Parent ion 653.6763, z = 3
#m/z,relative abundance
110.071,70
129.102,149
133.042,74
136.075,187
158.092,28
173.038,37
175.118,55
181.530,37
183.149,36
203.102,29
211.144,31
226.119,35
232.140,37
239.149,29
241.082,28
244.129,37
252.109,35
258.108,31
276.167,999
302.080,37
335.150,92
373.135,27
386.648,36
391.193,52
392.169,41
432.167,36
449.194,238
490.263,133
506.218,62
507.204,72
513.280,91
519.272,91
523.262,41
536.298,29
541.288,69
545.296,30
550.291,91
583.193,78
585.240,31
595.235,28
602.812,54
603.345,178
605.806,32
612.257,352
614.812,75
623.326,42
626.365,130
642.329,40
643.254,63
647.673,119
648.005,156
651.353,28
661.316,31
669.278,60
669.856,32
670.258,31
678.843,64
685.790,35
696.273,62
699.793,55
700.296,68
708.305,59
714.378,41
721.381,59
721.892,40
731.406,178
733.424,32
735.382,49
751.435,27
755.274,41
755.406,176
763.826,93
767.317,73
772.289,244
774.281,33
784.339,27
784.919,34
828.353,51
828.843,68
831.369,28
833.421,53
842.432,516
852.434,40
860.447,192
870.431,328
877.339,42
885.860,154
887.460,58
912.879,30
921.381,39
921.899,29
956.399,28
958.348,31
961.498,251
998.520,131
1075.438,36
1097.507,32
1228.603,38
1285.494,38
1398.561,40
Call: VRQELEDKTEQLVDTR (0.99)
Mods: none
Precursor error: +0.1 ppm
Bond coverage: 13 of 15
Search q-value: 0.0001
Protein match: Protein Daple (CCDC88C, Q9P219)
Organism: Homo sapiens
Measured neutral mass: 1958.007 Da
Annotation:
- 175.118: y1+
- 276.167: y2+
- 391.193: y3+
- 490.263: y4+
- 603.345: y5+
- 731.406: y6+
- 860.447: y7+
- 961.498: y8+
- 545.296: y9++
- 602.812: y10++
- 852.434: y14++
- 513.280: b4+
- 626.365: b5+
- 755.406: b6+
- 870.431: b7+
- 998.520: b8+
- 550.291: b9++
- 614.812: b10++
- 678.843: b11++
- 735.382: b12++
- 784.919: b13++
- 842.432: b14++
- 158.092: y1-NH3+
- 714.378: y6-NH3+
- 536.298: y9-H2O++
- 239.149: b2-NH3+
- 541.288: b9-H2O++
- 605.806: b10-H2O++
- 833.421: b14-H2O++
- 647.673: parent-H2O+++
- 648.005: parent-NH3+++
- 244.129: internal DK
- 258.108: internal QE

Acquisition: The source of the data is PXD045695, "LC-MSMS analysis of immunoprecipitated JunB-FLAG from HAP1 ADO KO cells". The sample derives from Homo sapiens. Conditions of this sample: strain: HAP1; material: cells; genotype: ADO knockout, transfected with JUNB-FLAG plasmid; health: chronic myelogenous leukemia derived cell line; treatment: non-targeting control siRNA; dose: 25 nM siRNA; medium: IMDM; extract: JUNB-FLAG immunoprecipitation (Flag-Trap), Arg-C digest. The instrument was Orbitrap Eclipse, and the fragmentation method was HCD.